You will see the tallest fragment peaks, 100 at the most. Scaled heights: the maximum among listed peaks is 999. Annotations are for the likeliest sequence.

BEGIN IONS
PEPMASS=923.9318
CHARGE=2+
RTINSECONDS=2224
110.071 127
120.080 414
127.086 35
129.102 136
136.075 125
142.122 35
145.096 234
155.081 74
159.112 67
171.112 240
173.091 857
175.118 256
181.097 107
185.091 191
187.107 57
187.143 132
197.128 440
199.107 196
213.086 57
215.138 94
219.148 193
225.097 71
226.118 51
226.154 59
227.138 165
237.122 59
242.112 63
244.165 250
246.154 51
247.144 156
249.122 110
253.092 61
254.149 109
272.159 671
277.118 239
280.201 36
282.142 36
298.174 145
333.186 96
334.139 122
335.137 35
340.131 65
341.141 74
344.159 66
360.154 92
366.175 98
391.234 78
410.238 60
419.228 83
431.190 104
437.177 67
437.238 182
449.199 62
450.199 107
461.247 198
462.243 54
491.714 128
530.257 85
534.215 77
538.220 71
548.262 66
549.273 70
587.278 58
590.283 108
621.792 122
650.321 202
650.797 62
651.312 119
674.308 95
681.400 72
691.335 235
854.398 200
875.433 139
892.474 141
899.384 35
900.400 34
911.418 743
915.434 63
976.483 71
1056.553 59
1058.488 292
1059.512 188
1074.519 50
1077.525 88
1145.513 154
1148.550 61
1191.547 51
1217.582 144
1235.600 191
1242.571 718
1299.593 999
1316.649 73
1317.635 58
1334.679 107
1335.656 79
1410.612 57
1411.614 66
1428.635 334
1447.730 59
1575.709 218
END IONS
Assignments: {"175.118": "y1+", "246.154": "y2+", "333.186": "y3+", "461.247": "y4+", "590.283": "y5+", "691.335": "y6+", "854.398": "y7+", "911.418": "y8+", "1058.488": "y9+", "1145.513": "y10+", "1242.571": "y11+", "621.792": "y11++", "1299.593": "y12+", "1428.635": "y13+", "1575.709": "y14+", "173.091": "b2+", "272.159": "b3+", "419.228": "b4+", "674.308": "y6-NH3+", "1410.612": "y13-H2O+", "1411.614": "y13-NH3+", "155.081": "b2-H2O+", "254.149": "b3-H2O+", "530.257": "b5-H2O+", "587.278": "b6-H2O+", "145.096": "a2+", "244.165": "a3+", "391.234": "a4+", "171.112": "AV internal", "185.091": "PS internal", "219.148": "VF-CO internal", "242.112": "GPS internal", "247.144": "VF internal", "249.122": "FE-CO internal", "277.118": "FE internal", "334.139": "FEG internal", "431.190": "FEGP internal", "120.080": "imm F", "136.075": "imm Y"}
Candidate: TAVFEGPSFGYTEQSAR
Confidence: almost certain
Chemical formula: C82H119N21O28
Calculated mass: 1845.8533 Da
Precursor mass error: -2.3 ppm
Share of listed intensity explained: 62%
Bonds covered: 15 of 16
Protein match: Dystrobrevin alpha (DTNA, Q9Y4J8)
Position in protein: 179-195
Protein's organism: Homo sapiens
Neutral mass: 1845.849 Da
Stretches of unproven order: T1-A2

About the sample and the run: Material from Homo sapiens was analysed. Sample details: run type: fraction series; strain: HCCLM3; material: cells; health: hepatocellular carcinoma; method: Q Exactive, data-dependent LC-MS/MS. Note that fragmentation was by HCD.